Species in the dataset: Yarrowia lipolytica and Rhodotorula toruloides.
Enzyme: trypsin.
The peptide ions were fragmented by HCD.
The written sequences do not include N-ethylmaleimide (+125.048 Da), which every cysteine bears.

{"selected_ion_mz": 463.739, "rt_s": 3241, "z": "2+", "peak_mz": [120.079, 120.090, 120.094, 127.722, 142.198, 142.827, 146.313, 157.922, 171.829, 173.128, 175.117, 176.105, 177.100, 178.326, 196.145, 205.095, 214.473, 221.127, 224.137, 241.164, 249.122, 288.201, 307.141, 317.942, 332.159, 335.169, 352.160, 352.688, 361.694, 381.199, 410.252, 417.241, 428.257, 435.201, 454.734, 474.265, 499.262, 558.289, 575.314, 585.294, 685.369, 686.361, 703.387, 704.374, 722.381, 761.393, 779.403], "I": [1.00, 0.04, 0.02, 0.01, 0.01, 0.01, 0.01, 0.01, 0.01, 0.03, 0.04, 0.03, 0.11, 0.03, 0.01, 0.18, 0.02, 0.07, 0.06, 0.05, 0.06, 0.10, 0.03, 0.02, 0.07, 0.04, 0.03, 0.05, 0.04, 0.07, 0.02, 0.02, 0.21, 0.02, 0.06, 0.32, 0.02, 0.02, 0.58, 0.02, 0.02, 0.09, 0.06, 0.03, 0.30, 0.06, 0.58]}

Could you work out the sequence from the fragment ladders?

A neutral mass of 925.463 Da follows from the precursor at m/z 463.739 with charge 2+.

y ions: C-terminus first, starting mass water plus a proton (19.018):
y1 175.117: +156.099 = R
y2 288.201: +113.084 = L/I
y3 417.241: +129.040 = E
y4 474.265: +57.024 = G
y5 575.314: +101.049 = T
y6 722.381: +147.067 = F
y7 779.403: +57.022 = G
Spacing between the final y ion and MH+: 147.07 = F

b series, reading in from the N-terminus, initial value a proton (1.007):
b2 205.095: +204.088 = perhaps F + G (order unknown)
b3 352.160: +147.065 = F

The matching peptide is FGFTGELR; 925.466 Da is its calculated mass. The masses do not tell L from I, so that choice is not read from the ladders.

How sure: high, 99%
Annotated peaks:
- Imm-F, 120.079
- y5, 575.314
- y7, 779.403
- y4, 474.265
- y6, 722.381
- b2, 205.095
- a2, 177.100
- y2, 288.201
- y7-H2O²⁺, 381.199
- internal-FT-CO, 221.127
- p-H2O²⁺, 454.734
- internal-FT, 249.122
- y7-H2O, 761.393
- y6-H2O²⁺, 352.688
- y1, 175.117
- y6²⁺, 361.694
- y6-H2O, 704.374
- b3, 352.160
- b4-H2O, 435.201
- y3, 417.241
- y5-NH3, 558.289